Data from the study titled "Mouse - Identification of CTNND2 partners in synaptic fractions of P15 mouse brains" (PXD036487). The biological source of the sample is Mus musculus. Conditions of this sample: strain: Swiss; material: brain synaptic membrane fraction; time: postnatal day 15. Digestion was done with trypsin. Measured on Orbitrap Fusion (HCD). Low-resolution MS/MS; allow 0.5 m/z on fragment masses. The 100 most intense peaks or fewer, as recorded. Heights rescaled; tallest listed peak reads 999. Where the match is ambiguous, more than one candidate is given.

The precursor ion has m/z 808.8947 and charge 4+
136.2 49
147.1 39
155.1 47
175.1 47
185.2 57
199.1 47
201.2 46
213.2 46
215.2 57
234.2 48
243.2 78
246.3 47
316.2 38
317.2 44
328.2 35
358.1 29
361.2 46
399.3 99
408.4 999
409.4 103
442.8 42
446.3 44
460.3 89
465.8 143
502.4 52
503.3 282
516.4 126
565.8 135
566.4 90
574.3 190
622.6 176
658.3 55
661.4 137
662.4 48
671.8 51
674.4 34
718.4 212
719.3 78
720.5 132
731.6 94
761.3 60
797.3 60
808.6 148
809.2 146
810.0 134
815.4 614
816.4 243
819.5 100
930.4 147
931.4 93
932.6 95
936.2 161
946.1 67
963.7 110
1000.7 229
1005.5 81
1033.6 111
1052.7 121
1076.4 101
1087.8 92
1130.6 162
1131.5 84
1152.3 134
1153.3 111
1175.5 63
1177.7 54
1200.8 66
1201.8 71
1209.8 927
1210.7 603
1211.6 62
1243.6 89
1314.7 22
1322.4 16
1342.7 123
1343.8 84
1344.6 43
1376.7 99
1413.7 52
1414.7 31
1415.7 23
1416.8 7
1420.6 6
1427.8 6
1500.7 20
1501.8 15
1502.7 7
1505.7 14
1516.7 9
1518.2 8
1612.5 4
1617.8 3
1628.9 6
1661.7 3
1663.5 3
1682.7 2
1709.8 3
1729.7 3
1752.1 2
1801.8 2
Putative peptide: NNERLQEFVLVASKELECAEDPGSAGEAAR
Estimated probability: 0.98
Mods: none
Theoretical neutral mass: 3231.5466 Da
Bonds covered: 20 of 29
Species: Mus musculus
Matched peaks: 175.1 [y(1)], 201.2 [a(2)], 246.3 [y(2)], 317.2 [y(3)], 358.1 [b(3)], 408.4 [y(9)^2], 442.8 [b(7)^2], 446.3 [y(4)], 465.8 [y(10)^2], 503.3 [y(5)], 516.4 [b(8)^2], 565.8 [b(9)^2 or y(12)^2], 574.3 [y(6)], 622.6 [b(10)^2], 661.4 [y(7)], 662.4 [y(7)+i], 671.8 [b(11)^2], 718.4 [y(8)], 719.3 [y(8)+i], 815.4 [y(9)], 816.4 [y(9)+i], 930.4 [y(10)], 931.4 [y(10)+i], 936.2 [b(16)^2], 946.1 [y(19)^2], 1000.7 [b(17)^2], 1087.8 [b(19)^2], 1130.6 [b(9) or y(12)], 1152.3 [b(20)^2], 1209.8 [b(21)^2], 1243.6 [b(10)], 1314.7 [a(11)], 1342.7 [b(11)], 1343.8 [b(11)+i], 1413.7 [b(12)], 1414.7 [b(12)+i], 1628.9 [b(14)]